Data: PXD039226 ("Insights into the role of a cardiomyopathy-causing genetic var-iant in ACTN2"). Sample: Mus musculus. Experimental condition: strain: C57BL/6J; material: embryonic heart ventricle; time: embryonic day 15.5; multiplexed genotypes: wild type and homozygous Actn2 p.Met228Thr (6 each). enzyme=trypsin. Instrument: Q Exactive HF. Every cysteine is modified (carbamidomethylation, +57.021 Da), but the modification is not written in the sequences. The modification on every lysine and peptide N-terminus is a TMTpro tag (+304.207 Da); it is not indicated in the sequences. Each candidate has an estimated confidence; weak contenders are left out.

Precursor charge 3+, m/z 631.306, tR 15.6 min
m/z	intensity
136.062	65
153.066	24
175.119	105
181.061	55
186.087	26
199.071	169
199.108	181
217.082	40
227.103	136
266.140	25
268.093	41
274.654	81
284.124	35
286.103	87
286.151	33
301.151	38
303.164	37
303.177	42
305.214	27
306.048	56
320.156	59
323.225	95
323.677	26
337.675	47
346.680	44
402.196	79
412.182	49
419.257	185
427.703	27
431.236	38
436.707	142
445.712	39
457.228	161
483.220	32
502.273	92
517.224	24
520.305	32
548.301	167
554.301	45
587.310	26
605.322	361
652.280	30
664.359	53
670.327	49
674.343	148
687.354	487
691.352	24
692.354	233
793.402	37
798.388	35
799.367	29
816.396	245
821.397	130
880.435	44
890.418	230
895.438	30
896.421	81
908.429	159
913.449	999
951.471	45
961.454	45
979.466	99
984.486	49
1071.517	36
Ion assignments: 175.119 [y1 +R] | 303.177 [y2 +Q] | 431.236 [y3 +Q] | 502.273 [y4 +A] | 687.354 [y6 +GQ] | 816.396 [y7 +E] | 913.449 [y8 +P] | 457.228 [y8²⁺] | 984.486 [y9 +A] | 1071.517 [y10 +S] | 419.257 [b1 +N] | 548.301 [b2 +E] | 605.322 [b3 +G] | 692.354 [b4 +S] | 821.397 [b5 +E] | 908.429 [b6 +S] | 979.466 [b7 +A] | 286.151 [y2-NH3] | 670.327 [y6-NH3] | 798.388 [y7-H2O] | 799.367 [y7-NH3] | 895.438 [y8-H2O] | 896.421 [y8-NH3] | 587.310 [b3-H2O] | 674.343 [b4-H2O] | 890.418 [b6-H2O] | 961.454 [b7-H2O] | 520.305 [a2] | 664.359 [a4] | 793.402 [a5] | 880.435 [a6] | 951.471 [a7] | 186.087 [internal GQ] | 199.071 [internal SE-H2O] | 199.108 [internal PE-CO] | 217.082 [internal SE] | 227.103 [internal PE] | 284.124 [internal PEG] | 412.182 [internal PEGQ] | 483.220 [internal PEGQA] | 305.214 [tag ion]
Call: NEGSESAPEGQAQQR
Estimated confidence: high, 99%
Mods: only the fixed ones; Explained intensity: 81%; Cleavages seen: 13 of 14; Order not fixed by the main ion series: G10-Q11